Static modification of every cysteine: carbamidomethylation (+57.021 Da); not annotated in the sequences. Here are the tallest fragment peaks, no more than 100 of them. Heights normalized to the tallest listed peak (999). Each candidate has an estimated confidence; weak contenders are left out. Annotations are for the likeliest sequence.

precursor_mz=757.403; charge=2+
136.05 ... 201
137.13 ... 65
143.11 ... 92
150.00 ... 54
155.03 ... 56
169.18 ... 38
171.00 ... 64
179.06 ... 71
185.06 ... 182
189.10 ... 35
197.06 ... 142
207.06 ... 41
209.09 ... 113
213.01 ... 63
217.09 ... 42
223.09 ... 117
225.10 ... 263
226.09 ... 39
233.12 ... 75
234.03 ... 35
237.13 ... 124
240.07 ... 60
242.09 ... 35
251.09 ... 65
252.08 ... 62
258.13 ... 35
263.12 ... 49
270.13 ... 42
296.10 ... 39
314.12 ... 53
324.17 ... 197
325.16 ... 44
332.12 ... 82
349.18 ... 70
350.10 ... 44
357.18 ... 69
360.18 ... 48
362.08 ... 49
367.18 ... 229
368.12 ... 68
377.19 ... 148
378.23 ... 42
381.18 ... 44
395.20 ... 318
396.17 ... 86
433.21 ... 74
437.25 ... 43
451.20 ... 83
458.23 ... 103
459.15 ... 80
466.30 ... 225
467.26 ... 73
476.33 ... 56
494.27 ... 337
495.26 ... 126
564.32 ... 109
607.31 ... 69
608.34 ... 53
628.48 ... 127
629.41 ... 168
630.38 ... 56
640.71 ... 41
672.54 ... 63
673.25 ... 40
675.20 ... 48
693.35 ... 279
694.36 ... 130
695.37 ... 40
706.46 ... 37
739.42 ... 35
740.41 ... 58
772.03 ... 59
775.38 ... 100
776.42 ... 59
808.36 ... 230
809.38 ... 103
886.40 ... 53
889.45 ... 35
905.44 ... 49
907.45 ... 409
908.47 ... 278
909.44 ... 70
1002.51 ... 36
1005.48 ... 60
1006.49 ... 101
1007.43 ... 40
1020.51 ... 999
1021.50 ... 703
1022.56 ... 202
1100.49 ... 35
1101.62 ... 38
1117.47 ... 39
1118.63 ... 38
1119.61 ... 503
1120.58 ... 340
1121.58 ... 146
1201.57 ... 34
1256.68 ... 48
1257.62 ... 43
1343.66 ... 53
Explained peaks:
* 1020.51 = y(8)
* 1021.50 = y(8) M+1
* 1119.61 = y(9)
* 907.45 = y(7)
* 1120.58 = y(9) M+1
* 494.27 = b(5)
* 395.20 = b(4)
* 693.35 = y(5)
* 908.47 = y(7) M+1
* 808.36 = y(6)
* 367.18 = a(4)
* 466.30 = a(5)
* 185.06 = y(1)
* 377.19 = b(4)-H2O
* 694.36 = y(5) M+1
* 495.26 = b(5) M+1
* 564.32 = y(4)
* 809.38 = y(6) M+1
* 143.11 = a(2)
* 396.17 = b(4) M+1
* 451.20 = y(3)
* 433.21 = y(3)-H2O
* 607.31 = b(6)
* 240.07 = b(3)-H2O
* 476.33 = b(5)-H2O
* 1343.66 = y(11)
* 314.12 = y(2)
* 1256.68 = y(10)
* 1257.62 = y(10) M+1
* 378.23 = b(4)-H2O M+1
* 296.10 = y(2)-H2O
* 1101.62 = y(9)-H2O
* 706.46 = b(7)
* 1002.51 = y(8)-H2O
* 258.13 = b(3)
* 889.45 = y(7)-H2O
Possible sequences:
* GISHVIVDEIHER(+10.01) (confidence 0.99)
Chemical formula: C59[13C]6H106N16[15N]4O21 | Share of listed intensity explained: 58% | Bonds covered: 11 of 12 | Protein: ATP-dependent RNA helicase A (DHX9, Q08211) | Protein positions: 504-516 | Protein's organism: Homo sapiens | Measured neutral mass: 1512.791 Da

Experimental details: organism=Homo sapiens. MS used: Orbitrap Fusion. MS2 resolution: low (0.5 m/z tolerance).